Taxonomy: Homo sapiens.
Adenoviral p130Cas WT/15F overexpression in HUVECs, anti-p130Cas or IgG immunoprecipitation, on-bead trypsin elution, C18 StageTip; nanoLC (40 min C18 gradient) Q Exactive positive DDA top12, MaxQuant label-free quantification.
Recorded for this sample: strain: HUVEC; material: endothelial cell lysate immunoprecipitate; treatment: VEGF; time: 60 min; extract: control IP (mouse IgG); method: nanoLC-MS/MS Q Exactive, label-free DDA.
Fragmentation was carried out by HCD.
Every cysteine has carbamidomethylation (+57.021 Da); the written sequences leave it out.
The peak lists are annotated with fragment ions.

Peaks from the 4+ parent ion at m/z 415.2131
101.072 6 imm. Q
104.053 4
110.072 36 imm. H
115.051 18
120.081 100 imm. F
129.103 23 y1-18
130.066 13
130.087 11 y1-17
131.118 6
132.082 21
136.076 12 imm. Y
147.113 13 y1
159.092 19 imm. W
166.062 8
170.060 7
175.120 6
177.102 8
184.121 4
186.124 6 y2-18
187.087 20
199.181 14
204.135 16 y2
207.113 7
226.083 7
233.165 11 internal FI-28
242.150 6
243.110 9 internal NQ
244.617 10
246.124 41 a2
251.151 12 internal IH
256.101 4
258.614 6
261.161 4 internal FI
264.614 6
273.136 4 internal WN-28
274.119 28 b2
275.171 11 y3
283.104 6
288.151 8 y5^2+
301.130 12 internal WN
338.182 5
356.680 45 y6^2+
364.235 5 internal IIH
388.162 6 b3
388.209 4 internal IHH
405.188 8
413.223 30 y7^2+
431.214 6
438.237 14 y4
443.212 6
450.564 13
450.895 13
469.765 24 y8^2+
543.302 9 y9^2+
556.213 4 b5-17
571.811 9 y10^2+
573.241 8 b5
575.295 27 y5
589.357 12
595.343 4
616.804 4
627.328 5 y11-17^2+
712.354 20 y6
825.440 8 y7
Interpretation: SWNQGFIIHHYAGK
ID confidence: confident
Elemental formula: C78H108N22O19
Protein's organism: Homo sapiens
Neutral mass: 1656.823 Da
Residues the ladder does not order: S1-W2